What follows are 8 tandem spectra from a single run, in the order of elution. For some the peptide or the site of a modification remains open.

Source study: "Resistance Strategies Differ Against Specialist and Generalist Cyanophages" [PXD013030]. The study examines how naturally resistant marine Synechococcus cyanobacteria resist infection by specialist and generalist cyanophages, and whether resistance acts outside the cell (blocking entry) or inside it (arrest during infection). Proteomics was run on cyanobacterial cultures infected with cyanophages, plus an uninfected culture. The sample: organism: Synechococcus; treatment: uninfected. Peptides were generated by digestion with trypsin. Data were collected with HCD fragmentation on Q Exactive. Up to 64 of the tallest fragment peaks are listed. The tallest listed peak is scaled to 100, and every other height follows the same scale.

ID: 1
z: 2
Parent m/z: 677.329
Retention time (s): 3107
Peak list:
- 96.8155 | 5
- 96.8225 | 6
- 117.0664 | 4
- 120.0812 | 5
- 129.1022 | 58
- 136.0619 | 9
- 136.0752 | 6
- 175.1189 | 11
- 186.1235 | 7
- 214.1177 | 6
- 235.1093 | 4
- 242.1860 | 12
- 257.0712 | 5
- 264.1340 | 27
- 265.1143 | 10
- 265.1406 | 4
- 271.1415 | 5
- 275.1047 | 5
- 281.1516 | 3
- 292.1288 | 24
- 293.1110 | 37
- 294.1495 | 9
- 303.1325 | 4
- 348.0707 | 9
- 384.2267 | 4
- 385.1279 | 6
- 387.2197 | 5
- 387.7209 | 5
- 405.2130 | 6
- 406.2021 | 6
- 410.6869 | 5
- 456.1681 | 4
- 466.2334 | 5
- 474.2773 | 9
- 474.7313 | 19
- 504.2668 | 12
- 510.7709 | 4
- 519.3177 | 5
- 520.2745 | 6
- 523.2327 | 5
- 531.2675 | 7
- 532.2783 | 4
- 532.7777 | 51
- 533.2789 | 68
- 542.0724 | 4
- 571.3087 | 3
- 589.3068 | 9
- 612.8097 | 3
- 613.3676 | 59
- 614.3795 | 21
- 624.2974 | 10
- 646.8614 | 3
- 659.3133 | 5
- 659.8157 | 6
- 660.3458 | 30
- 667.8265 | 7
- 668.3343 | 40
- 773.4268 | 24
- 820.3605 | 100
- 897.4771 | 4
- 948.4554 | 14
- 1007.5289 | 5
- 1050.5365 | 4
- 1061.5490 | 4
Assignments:
m/z 175.1189: y1
m/z 523.2327: y4
m/z 820.3605: y7
m/z 410.6869: y7^2
m/z 948.4554: y8
m/z 474.7313: y8^2
m/z 1061.5490: y9
m/z 531.2675: y9^2
m/z 612.8097: y10^2
m/z 293.1110: b2
m/z 406.2021: b3
m/z 275.1047: b2-18
m/z 265.1143: a2
m/z 668.3343: precursor-18^2
m/z 136.0752: Y immonium
Proposed sequence: EYIKPAEQGM[+31.9898]R, highly likely, 90%

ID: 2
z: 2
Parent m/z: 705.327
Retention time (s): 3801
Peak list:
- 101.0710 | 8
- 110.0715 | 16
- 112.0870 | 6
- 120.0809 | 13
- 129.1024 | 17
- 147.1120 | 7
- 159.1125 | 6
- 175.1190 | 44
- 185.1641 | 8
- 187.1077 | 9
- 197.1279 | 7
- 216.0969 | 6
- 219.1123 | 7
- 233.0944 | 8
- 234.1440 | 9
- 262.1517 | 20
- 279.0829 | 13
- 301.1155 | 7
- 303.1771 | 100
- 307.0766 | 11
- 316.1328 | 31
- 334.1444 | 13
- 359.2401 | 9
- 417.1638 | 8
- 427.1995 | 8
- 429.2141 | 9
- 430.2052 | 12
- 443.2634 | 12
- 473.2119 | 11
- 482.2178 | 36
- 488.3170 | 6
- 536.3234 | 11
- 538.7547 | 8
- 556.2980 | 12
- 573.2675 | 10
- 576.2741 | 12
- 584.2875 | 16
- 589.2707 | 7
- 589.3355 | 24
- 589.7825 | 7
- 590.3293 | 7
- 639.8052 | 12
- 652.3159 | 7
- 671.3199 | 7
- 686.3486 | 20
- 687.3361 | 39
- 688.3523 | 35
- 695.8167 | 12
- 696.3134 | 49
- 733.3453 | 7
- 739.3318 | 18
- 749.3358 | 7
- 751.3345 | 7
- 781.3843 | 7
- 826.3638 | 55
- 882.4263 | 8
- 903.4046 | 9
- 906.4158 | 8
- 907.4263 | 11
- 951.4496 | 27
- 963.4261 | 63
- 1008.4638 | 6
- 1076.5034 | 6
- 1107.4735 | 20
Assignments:
m/z 175.1190: y1
m/z 303.1771: y2
m/z 576.2741: y5
m/z 739.3318: y6
m/z 826.3638: y7
m/z 963.4261: y8
m/z 482.2178: y8^2
m/z 1076.5034: y9
m/z 538.7547: y9^2
m/z 639.8052: y11^2
m/z 233.0944: b2
m/z 334.1444: b3
m/z 584.2875: b5
m/z 671.3199: b6
m/z 1107.4735: b10
m/z 473.2119: y8-18^2
m/z 316.1328: b3-18
m/z 429.2141: b4-18
m/z 696.3134: precursor-18^2
m/z 301.1155: int(GDQ)
m/z 101.0710: Q immonium
m/z 110.0715: H immonium
m/z 112.0870: R-17 immonium
Proposed sequence: MTTIHSYTGDQR, almost certain, 99%
Peptide ends: one end was not made by the enzyme

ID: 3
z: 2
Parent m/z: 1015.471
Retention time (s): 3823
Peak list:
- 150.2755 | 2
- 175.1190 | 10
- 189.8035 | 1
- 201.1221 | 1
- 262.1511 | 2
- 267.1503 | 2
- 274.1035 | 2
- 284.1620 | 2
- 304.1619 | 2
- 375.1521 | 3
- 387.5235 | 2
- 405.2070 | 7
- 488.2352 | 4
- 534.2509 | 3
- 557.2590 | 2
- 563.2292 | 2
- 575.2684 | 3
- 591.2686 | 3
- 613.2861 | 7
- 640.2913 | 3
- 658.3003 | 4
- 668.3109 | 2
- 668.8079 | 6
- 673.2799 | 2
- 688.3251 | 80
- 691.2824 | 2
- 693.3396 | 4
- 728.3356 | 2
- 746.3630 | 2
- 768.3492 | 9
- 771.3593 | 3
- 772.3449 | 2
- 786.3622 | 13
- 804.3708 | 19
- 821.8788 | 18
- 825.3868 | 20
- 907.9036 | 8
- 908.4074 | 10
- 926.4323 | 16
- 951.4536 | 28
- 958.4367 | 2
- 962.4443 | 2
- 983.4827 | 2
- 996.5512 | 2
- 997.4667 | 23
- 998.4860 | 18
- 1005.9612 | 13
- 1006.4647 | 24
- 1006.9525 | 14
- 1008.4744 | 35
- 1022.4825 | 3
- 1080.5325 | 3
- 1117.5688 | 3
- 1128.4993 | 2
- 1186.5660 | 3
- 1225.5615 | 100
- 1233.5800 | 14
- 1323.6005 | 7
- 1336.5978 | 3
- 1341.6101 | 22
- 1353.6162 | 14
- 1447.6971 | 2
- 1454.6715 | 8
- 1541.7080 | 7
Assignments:
m/z 175.1190: y1
m/z 304.1619: y2
m/z 405.2070: y3
m/z 534.2509: y4
m/z 591.2686: y5
m/z 688.3251: y6
m/z 825.3868: y7
m/z 926.4323: y8
m/z 997.4667: y9
m/z 1128.4993: y10
m/z 1225.5615: y11
m/z 613.2861: y11^2
m/z 1353.6162: y12
m/z 1454.6715: y13
m/z 1541.7080: y14
m/z 771.3593: y14^2
m/z 821.8788: y15^2
m/z 907.9036: y17^2
m/z 958.4367: y18^2
m/z 488.2352: b5
m/z 575.2684: b6
m/z 804.3708: b8
m/z 1341.6101: b13
m/z 1336.5978: y12-17
m/z 668.3109: y12-18^2
m/z 668.8079: y12-17^2
m/z 557.2590: b6-18
m/z 658.3003: b7-18
m/z 786.3622: b8-18
m/z 1323.6005: b13-18
m/z 1005.9612: precursor-18^2
m/z 1006.4647: precursor-17^2
m/z 274.1035: int(TGD)
m/z 375.1521: int(TGDT)
m/z 908.4074: y17^2 isotope
Proposed sequence: ITGDTSTQPMATHPGETER picked at isotope +1, almost certain, 99%

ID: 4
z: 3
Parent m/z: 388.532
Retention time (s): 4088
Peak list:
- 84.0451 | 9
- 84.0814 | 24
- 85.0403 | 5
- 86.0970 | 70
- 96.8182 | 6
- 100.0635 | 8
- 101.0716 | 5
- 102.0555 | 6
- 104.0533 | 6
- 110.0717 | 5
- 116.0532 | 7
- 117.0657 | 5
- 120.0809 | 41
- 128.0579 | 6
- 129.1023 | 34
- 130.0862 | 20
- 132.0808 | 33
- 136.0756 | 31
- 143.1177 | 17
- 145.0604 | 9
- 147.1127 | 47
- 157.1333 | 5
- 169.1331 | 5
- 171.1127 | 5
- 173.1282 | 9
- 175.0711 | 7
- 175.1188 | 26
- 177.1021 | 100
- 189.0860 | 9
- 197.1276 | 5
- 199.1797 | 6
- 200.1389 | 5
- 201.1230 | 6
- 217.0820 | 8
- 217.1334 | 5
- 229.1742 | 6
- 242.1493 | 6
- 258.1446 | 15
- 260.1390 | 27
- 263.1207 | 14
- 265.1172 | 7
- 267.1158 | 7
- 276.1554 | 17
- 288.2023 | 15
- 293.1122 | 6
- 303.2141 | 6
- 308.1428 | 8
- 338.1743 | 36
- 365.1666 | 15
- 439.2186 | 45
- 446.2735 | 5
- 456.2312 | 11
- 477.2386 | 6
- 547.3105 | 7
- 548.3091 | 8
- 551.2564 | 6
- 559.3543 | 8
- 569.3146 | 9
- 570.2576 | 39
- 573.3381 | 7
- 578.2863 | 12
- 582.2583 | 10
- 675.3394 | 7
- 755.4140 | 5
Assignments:
m/z 175.1188: y1
m/z 456.2312: y3
m/z 569.3146: y4
m/z 755.4140: y6
m/z 145.0604: b2
m/z 276.1554: y4-18^2
m/z 117.0657: a2
m/z 86.0970: L/I immonium
m/z 110.0717: H immonium
m/z 136.0756: Y immonium
Proposed sequence: SGYTSVISH[+57.0215]R, about even, 55%; else anything else, about even, 45%

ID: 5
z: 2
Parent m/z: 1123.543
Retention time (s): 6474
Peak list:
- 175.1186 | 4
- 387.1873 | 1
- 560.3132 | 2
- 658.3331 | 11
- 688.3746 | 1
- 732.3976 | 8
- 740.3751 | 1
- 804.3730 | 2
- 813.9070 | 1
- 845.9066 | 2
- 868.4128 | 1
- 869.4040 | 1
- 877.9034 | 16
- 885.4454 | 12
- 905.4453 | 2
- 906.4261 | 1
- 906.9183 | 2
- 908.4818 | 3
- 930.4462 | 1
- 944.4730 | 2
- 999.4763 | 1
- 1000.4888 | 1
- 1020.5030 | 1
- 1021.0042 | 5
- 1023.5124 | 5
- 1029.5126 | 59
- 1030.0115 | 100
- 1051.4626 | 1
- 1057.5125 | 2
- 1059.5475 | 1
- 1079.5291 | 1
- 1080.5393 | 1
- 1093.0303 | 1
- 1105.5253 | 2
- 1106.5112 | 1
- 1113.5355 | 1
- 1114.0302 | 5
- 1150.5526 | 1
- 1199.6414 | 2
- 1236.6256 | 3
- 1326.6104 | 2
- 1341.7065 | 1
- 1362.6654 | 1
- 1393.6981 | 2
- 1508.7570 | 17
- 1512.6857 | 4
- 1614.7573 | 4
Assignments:
m/z 175.1186: y1
m/z 732.3976: y7
m/z 944.4730: y9
m/z 1199.6414: y11
m/z 1029.5126: y18^2
m/z 1512.6857: b13
m/z 1020.5030: y18-18^2
m/z 1021.0042: y18-17^2
m/z 1113.5355: precursor-18^2
m/z 1114.0302: precursor-17^2
m/z 1030.0115: y18^2 isotope
Proposed sequence: ADPYGFQHEVRPDNSSVVAR picked at isotope +2, more likely than not, 80%; else anything else, less likely, 20%

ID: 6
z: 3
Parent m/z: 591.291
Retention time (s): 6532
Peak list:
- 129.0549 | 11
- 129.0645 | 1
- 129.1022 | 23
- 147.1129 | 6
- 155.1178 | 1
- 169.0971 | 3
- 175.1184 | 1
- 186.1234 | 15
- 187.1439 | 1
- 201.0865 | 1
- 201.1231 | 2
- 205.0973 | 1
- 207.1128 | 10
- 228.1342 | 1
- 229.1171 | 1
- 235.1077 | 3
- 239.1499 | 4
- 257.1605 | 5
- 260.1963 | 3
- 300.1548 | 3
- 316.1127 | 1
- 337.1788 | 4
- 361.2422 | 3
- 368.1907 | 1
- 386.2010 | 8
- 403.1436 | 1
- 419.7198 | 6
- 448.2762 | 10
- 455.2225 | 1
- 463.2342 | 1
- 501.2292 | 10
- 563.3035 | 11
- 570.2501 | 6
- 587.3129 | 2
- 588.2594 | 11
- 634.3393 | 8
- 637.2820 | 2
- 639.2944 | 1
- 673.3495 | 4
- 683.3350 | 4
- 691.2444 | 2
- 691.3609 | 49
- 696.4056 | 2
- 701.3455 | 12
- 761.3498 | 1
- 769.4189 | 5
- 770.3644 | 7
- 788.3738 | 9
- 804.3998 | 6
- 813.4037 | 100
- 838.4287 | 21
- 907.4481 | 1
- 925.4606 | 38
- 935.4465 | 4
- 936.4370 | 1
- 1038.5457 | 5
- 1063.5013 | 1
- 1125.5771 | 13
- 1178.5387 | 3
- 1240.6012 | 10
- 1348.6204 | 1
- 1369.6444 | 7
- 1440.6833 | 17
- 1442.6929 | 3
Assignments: nothing assigned
Proposed sequence: unknown

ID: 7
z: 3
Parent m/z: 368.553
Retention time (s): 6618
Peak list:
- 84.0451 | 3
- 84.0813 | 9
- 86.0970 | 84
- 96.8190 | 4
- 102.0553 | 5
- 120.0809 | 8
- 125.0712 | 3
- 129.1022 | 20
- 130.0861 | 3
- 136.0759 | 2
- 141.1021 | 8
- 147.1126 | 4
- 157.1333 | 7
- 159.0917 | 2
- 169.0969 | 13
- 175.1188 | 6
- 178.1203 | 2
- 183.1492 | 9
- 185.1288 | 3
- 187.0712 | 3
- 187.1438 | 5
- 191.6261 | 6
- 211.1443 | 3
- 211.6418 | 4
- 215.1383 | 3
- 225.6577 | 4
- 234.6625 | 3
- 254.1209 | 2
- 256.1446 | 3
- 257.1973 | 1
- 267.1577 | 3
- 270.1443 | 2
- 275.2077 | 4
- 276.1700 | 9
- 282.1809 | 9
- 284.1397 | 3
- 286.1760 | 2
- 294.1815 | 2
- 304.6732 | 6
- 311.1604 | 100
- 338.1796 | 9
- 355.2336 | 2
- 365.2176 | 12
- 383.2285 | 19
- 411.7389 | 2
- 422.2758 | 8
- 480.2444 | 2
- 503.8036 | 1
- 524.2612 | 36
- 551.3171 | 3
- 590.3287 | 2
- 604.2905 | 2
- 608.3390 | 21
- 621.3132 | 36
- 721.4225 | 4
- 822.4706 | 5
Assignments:
m/z 147.1126: y1
m/z 275.2077: y2
m/z 422.2758: y3
m/z 211.6418: y3^2
m/z 551.3171: y4
m/z 608.3390: y5
m/z 304.6732: y5^2
m/z 721.4225: y6
m/z 822.4706: y7
m/z 411.7389: y7^2
m/z 503.8036: y9^2
m/z 169.0969: b2
m/z 282.1809: b3
m/z 383.2285: b4
m/z 129.1022: y1-18
m/z 130.0861: y1-17
m/z 257.1973: y2-18
m/z 267.1577: y4-18^2
m/z 590.3287: y5-18
m/z 365.2176: b4-18
m/z 141.1021: a2
m/z 355.2336: a4
m/z 157.1333: int(AL-28)
m/z 185.1288: int(AL)
m/z 187.0712: int(GE)
m/z 187.1438: int(LT-28)
m/z 215.1383: int(LT)
m/z 276.1700: int(FK)
m/z 286.1760: int(ALT)
m/z 84.0451: E-18 immonium
m/z 84.0813: K-17 immonium
m/z 86.0970: L/I immonium
m/z 102.0553: E immonium
m/z 120.0809: F immonium
Proposed sequence: PALTIGEFKK, almost certain, 99%

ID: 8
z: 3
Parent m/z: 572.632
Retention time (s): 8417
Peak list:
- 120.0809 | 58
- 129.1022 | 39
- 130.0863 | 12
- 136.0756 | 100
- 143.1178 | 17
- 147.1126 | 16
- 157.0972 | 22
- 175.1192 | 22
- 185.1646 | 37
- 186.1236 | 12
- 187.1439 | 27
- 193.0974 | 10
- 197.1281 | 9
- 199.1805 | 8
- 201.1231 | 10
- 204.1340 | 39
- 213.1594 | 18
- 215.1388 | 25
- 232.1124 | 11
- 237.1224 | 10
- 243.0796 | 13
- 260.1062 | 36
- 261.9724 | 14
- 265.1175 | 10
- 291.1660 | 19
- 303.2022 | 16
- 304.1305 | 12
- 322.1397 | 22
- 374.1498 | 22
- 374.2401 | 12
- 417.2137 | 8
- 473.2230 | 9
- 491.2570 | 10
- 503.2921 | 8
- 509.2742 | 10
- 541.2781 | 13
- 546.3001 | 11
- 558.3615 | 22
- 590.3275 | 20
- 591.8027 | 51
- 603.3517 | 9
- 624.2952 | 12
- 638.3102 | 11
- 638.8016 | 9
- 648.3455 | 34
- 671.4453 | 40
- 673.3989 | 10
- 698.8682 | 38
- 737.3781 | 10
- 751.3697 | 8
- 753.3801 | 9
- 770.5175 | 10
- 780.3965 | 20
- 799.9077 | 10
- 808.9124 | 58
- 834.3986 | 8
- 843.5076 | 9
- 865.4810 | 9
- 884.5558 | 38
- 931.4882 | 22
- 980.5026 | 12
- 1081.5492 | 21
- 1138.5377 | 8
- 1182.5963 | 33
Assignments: nothing assigned
Proposed sequence: unassigned